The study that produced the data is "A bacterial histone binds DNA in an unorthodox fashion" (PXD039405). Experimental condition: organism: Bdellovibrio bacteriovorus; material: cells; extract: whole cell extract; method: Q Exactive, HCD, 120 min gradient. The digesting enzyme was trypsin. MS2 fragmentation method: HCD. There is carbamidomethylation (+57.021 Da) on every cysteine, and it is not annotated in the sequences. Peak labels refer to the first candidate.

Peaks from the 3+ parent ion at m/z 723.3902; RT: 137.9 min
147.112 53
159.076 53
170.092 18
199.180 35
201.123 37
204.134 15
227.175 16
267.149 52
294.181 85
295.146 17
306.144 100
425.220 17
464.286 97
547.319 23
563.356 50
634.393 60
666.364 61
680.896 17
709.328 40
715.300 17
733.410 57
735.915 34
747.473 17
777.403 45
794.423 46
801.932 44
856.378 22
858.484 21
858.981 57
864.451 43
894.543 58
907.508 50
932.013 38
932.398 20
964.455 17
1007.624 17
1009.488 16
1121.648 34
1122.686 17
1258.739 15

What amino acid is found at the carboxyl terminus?
The residue is lysine (K).

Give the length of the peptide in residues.
A total of 19 residues.

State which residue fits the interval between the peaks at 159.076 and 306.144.
The spacing comes out at 147.068. That corresponds to phenylalanine (F), residue mass 147.068.

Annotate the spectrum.
306.144 b3 | 464.286 y4 | 294.181 y2 | 634.393 y6 | 894.543 y8 | 147.112 y1 | 159.076 b2 | 267.149 internal FF-CO | 563.356 y5 | 801.932 y14^2 | 932.013 y16^2 | 735.915 y13-NH3^2 | 858.484 y15^2 | 747.473 y7 | 295.146 internal FF | 1007.624 y9 | 204.134 y3^2 | 1258.739 y11

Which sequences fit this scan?
* TGFFLDQTHNIFLAVGLFK, probability 0.99

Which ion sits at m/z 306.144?
m/z 306.144 represents b3, namely the first 3 residues (TGF), charge 1+.

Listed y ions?
y1, y2, y3, y4, y5, y6, y7, y8, y9, y11, y14, y15 and y16.

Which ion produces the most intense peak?
The ion b3 gives the peak at m/z 306.144; it corresponds to the first 3 residues (TGF), charge 1+.

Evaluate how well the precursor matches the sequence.
The theoretical value, m/z 723.3895, yields a relative error of +1.0 ppm.